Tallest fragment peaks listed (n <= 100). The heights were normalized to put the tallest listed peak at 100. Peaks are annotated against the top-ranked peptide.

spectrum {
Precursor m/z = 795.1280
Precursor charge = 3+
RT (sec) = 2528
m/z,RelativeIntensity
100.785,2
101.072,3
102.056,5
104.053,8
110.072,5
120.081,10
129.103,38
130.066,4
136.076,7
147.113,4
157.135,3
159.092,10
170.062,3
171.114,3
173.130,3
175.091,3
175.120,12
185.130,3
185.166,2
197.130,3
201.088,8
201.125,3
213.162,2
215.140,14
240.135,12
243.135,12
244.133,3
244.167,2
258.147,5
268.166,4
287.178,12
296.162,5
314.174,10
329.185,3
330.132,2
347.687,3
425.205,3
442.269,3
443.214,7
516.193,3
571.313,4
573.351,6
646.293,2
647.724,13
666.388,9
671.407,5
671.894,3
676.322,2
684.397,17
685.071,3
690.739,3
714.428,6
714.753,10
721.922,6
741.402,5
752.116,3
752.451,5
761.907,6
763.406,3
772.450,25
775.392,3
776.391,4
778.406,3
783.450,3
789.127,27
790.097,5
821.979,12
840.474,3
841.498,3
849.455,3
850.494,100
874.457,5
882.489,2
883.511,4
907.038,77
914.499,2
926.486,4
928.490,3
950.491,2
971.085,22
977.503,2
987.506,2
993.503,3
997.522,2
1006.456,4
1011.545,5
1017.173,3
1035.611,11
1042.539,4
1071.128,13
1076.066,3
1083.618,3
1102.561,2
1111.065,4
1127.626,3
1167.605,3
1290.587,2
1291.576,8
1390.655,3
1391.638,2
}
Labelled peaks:
  175.120 y1
  573.351 y4
  287.178 y4^2+
  671.407 y12^2+
  721.922 y13^2+
  772.450 y14^2+
  821.979 y15^2+
  850.494 y16^2+
  907.038 y17^2+
  971.085 y18^2+
  1035.611 y19^2+
  690.739 y19^3+
  1071.128 y20^2+
  752.116 y21^3+
  243.135 b2
  314.174 b3
  443.214 b4
  571.313 b5
  684.397 b6
  883.511 y7-17
  1083.618 y9-17
  841.498 y16-18^2+
  296.162 b3-18
  425.205 b4-18
  666.388 b6-18
  102.056 a1
  215.140 a2
  789.127 p-18^3+
  157.135 internal LA-28
  171.114 internal LG
  173.130 internal VT-28
  185.130 internal LA
  185.166 internal VL-28
  201.088 internal AE
  201.125 internal VT
  213.162 internal VL
  240.135 internal EK-18
  258.147 internal EK
  329.185 internal AEK
  442.269 internal LAEK
  752.451 y21^3+ 13C
Best hit: ELAEKLGVTTGALTVLVDRLER
Confidence: near certain
Molecular formula: C104H183N29O34
Theoretical neutral mass: 2382.3482 Da
Precursor error: +5.8 ppm
Share of listed intensity explained: 64%
Order not fixed by the main ion series: G11-D18, R19-E21

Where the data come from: Species listed for the study: Nitratidesulfovibrio vulgaris str. Hildenborough and Methanococcus maripaludis S2. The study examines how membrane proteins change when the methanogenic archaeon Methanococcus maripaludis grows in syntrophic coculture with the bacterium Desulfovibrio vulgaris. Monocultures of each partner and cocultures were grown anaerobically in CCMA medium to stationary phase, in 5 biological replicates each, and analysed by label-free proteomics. The enzyme used for digestion was trypsin. Fragmentation: HCD; instrument: Orbitrap Exploris 480.